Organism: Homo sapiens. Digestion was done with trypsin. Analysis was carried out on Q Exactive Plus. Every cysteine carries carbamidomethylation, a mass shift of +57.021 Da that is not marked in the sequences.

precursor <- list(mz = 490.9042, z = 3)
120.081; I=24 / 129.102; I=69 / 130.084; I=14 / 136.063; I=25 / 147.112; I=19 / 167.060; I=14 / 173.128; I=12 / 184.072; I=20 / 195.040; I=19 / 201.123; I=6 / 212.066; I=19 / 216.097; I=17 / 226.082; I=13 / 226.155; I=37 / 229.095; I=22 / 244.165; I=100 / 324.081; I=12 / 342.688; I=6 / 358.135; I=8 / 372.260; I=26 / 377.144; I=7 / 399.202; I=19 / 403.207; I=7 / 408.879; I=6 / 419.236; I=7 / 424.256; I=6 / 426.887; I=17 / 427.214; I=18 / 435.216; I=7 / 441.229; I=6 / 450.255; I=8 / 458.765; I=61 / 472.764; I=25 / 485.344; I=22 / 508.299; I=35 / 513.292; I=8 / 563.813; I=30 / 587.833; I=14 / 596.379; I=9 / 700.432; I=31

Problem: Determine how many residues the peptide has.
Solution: The peptide has 12 residues.

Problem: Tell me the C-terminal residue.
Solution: That is lysine (K).

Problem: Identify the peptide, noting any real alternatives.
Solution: NNEVS(ph)FSQIKPK
Estimated confidence: 99%

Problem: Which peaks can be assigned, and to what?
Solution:
244.165 → y2
129.102 → y1-H2O
458.765 → y8-H3PO4(2+)
226.155 → y2-H2O
508.299 → y9-H3PO4(2+)
700.432 → y6
372.260 → y3
120.081 → F immonium
229.095 → b2
485.344 → y4
147.112 → y1
212.066 → b2-NH3
216.097 → int(SQ)
130.084 → y1-NH3
596.379 → y5-NH3
358.135 → b3
424.256 → y7(2+)

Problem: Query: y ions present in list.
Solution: y1, y2, y3, y4, y6 and y7.

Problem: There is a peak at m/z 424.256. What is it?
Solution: m/z 424.256 = y7(2+); the last 7 residues (FSQIKPK), charge 2+.

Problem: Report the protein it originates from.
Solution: Receptor-type tyrosine-protein phosphatase eta (PTPRJ, Q12913), residues 1005 to 1016.